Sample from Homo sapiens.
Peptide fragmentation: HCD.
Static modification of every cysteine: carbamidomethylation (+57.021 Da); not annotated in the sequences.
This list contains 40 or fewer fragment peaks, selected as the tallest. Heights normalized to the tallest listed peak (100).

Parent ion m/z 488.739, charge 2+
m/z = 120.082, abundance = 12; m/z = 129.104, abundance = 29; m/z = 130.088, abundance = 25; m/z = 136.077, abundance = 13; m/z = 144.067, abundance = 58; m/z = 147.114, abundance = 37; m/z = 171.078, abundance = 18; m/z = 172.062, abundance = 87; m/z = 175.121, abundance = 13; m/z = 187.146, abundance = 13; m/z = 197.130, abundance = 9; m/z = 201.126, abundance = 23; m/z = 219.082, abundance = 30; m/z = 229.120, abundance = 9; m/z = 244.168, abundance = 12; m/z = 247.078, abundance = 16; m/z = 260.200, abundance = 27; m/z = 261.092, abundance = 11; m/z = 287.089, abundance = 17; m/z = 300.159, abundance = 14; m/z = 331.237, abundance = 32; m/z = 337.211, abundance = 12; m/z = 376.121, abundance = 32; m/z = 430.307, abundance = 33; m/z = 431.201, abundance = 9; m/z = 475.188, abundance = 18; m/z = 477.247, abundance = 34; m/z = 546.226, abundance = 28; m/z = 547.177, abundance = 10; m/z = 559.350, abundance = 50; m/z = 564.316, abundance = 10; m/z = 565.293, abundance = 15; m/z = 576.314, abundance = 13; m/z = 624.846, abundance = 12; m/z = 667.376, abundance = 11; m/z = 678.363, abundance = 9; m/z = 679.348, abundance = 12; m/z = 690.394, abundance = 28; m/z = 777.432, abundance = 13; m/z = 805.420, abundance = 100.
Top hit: (+42.01)-EDMEVAIK
Match probability: 99%
PTMs: acetylation on the N-terminus; Elemental formula: C41H69N9O16S; Calculated monoisotopic mass: 975.4583 Da; Backbone bonds with an ion: 7 of 7; Taxon: Homo sapiens
Assignments: 147.11: y1; 260.20: y2; 331.24: y3; 430.31: y4; 559.35: y5; 690.39: y6; 805.42: y7; 172.06: b1; 287.09: b2; 547.18: b4; 129.10: y1-H2O; 130.09: y1-NH3; 144.07: a1; 201.13: internal EV-CO; 219.08: internal DM-CO; 229.12: internal EV; 247.08: internal DM; 261.09: internal ME; 300.16: internal EVA; 376.12: internal DME; 431.20: internal MEVA; 475.19: internal DMEV